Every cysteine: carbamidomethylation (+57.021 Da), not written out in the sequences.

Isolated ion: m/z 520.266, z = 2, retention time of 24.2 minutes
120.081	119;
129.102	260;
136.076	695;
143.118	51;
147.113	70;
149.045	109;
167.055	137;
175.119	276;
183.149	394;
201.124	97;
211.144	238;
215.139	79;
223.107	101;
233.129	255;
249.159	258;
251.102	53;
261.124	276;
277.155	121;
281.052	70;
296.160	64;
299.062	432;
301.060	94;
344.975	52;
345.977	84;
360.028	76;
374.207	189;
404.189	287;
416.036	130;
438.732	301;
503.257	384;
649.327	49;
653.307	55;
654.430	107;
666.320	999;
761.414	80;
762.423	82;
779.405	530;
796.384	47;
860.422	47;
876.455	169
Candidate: YPIYVGGN[Deamidated]R
How sure: very likely
Formula: C48H70N12O14; Calculated mass: 1038.5134 Da; Measured neutral mass: 1038.517 Da; Order not shown by the fragments: G6-N8
Ions assigned: 136.08 immonium Y, 175.12 y_1, 183.15 int. PI-CO, 211.14 int. PI, 233.13 a_2, 249.16 int. IY-CO, 261.12 b_2, 277.16 int. IY, 374.21 b_3, 404.19 y_4, 438.73 y_8++, 503.26 y_5, 666.32 y_6, 779.41 y_7, 876.46 y_8

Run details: Taxon: Arabidopsis thaliana. Sample details: strain: Col-0; genotype: wild type; material: thylakoid stroma lamellae fraction. The peptides result from digestion with trypsin. MS2 spectra: HCD, acquired on Q Exactive.